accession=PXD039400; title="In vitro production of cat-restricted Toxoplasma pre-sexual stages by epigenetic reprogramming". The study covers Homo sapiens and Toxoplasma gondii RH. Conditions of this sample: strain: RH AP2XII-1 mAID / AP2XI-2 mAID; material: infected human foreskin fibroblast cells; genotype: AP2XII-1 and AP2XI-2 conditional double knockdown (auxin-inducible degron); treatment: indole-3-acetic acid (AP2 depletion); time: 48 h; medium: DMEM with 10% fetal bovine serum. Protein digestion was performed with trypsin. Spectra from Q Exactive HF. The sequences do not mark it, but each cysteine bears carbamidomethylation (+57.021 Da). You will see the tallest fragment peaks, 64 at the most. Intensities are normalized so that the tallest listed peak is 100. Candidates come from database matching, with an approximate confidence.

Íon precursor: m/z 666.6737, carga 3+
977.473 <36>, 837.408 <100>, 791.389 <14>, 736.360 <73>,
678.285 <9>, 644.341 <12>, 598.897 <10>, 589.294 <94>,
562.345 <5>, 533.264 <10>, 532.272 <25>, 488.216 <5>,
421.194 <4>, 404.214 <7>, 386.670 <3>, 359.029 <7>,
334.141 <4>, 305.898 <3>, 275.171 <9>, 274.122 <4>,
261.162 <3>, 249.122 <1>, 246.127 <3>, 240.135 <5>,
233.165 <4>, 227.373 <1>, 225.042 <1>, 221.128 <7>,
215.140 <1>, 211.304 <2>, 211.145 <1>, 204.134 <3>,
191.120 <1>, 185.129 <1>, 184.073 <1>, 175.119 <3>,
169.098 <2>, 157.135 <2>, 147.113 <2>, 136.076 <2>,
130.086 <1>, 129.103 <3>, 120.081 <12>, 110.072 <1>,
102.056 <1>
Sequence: VSALCIFADAITFGGAEAGK
Conf.: 0.99
Modified residues: only the fixed ones
Elemental formula: C89H140N22O28S
Backbone bonds with an ion: 10 of 19
Protein match: HEAT repeat-containing protein (BN1205_106360, B6KR25)
Location: 966-985
Species: Toxoplasma gondii
Precursor neutral mass: 1996.999 Da
Ions assigned: y1+ = 147.113; y2+ = 204.134; y3+ = 275.171; y4+ = 404.214; y6+ = 532.272; y7+ = 589.294; y8+ = 736.360; y9+ = 837.408; b6+ = 644.341; b9+ = 977.473; y1-H2O+ = 129.103; y1-NH3+ = 130.086; b2-H2O+ = 169.098; b3-H2O+ = 240.135; int. AL-CO = 157.135; int. AL = 185.129; int. IT = 215.140; int. TF-CO = 221.128; int. IF-CO = 233.165; int. LC-CO = 246.127; int. TF = 249.122; int. IF = 261.162; int. LC = 274.122; int. FAD = 334.141; Imm-E = 102.056; Imm-F = 120.081